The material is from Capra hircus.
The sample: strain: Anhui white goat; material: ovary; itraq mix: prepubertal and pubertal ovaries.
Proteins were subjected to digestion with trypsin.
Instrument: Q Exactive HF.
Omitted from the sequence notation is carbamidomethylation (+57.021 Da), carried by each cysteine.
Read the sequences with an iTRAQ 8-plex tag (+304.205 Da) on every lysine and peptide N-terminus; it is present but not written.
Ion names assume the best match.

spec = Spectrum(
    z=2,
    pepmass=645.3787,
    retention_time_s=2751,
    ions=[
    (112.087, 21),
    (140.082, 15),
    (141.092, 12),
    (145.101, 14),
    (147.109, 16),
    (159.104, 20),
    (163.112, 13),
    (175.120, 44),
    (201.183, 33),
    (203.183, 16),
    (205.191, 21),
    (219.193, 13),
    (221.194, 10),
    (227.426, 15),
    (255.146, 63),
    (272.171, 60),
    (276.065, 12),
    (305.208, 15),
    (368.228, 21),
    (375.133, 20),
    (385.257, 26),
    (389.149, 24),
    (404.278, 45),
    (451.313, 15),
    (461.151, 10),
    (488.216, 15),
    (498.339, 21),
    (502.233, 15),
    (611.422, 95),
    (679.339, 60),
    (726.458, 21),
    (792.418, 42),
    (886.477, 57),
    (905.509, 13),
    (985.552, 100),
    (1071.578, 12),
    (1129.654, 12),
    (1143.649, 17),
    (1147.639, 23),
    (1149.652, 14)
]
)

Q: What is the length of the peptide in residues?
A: A total of 8 residues.

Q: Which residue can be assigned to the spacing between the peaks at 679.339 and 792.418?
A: The separation is 113.079, consistent with leucine or isoleucine (L/I) at residue mass 113.084.

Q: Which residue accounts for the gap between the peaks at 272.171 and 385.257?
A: The difference is 113.086, which corresponds to leucine or isoleucine (L/I), residue mass 113.084.

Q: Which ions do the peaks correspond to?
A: [(175.120, "y1 +R"), (272.171, "y2 +P"), (385.257, "y3 +L"), (498.339, "y4 +I"), (611.422, "y5 +I"), (726.458, "y6 +D"), (886.477, "y7 +C"), (404.278, "b1 +V"), (679.339, "b3 +CD"), (792.418, "b4 +I"), (905.509, "b5 +I"), (255.146, "y2-17"), (368.228, "y3-17"), (276.065, "int CD"), (389.149, "int CDI"), (502.233, "int CDII"), (112.087, "imm(R-17)")]

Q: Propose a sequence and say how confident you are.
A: VCDIILPR
How sure: 99%

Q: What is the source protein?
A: Pre-mRNA-splicing factor 38A (PRPF38A, A0A452FZB1), residues 157 to 164; number of other genes with the same peptide: 1.